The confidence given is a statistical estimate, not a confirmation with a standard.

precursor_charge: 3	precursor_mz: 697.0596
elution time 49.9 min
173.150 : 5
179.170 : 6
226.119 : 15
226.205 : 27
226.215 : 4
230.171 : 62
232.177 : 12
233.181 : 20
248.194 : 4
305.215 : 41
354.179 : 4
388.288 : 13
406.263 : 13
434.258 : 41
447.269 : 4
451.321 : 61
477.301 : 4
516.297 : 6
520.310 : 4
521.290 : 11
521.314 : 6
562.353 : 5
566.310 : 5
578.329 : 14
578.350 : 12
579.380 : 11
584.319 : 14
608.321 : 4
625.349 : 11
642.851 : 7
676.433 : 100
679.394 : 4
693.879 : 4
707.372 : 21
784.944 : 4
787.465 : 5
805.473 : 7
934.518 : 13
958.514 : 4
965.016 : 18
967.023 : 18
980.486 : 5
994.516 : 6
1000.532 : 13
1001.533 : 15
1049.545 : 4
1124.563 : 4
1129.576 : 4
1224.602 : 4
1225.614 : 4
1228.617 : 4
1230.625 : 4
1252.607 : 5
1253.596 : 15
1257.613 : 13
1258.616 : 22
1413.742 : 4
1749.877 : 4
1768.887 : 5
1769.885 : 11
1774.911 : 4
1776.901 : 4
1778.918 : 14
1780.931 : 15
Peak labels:
305.215: tag ion
406.263: a1
434.258: b1
451.321: y1
521.290: b2
562.353: y2-NH3
578.329: b5^2
579.380: y2
608.321: b3
642.851: b6^2
676.433: y3
707.372: b7^2
784.944: y8^2
787.465: y4-H2O
805.473: y4
934.518: y5
1049.545: y6
1413.742: b7
Proposed peptides: {"[TMTpro]-ESSK[TMTpro]DEEPQK[TMTpro]": 0.99}
Chemical formula: C71[13C]21H152N16[15N]6O31; Precursor error: +2.4 ppm; Share of listed intensity explained: 44%; Bond coverage: 9 of 9; Species: Rattus norvegicus; Observed mass: 2088.157 Da

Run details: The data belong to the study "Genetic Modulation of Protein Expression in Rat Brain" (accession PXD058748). Sample: Rattus norvegicus. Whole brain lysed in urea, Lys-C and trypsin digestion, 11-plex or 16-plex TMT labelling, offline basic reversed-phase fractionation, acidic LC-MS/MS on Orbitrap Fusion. Recorded for this sample: material: whole brain. Cleaved with trypsin. How were the spectra acquired? On Orbitrap Fusion, using HCD.